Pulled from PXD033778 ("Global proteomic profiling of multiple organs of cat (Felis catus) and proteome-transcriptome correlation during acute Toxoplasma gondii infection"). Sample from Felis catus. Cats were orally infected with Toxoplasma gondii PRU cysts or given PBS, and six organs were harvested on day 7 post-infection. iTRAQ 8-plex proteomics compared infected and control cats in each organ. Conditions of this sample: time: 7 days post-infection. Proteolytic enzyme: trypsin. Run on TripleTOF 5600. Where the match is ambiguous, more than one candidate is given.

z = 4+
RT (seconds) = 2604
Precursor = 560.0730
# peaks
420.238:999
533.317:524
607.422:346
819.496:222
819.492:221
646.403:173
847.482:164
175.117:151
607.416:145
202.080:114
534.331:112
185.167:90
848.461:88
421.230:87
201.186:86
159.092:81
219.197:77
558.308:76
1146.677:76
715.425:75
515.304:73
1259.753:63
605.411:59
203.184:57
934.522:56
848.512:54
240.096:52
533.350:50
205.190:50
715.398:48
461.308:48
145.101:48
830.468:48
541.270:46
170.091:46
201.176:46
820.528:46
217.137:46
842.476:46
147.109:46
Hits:
* (itraq8)-DLLSNMLVIDPDK(itraq8)R, 99%
Modified residues: an iTRAQ 8-plex tag on the N-terminus and an iTRAQ 8-plex tag on K13 | Monoisotopic mass: 2236.2711 Da | Error: -3.6 ppm | Intensity explained: 63% | Cleavages seen: 10 of 13 | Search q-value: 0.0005 | Measured neutral mass: 2236.263 Da | Order taken from the database: S4-N5, V8-I9, P11-D12
Fragment matches: 175.12 y1, 607.42 y2, 819.50 y4, 934.52 y5, 1146.68 y7, 1259.75 y8, 420.24 b1, 533.32 b2, 646.40 b3, 847.48 b5, 515.30 b2-H2O, 715.43 b4-H2O, 830.47 b5-NH3, 202.08 int(SN)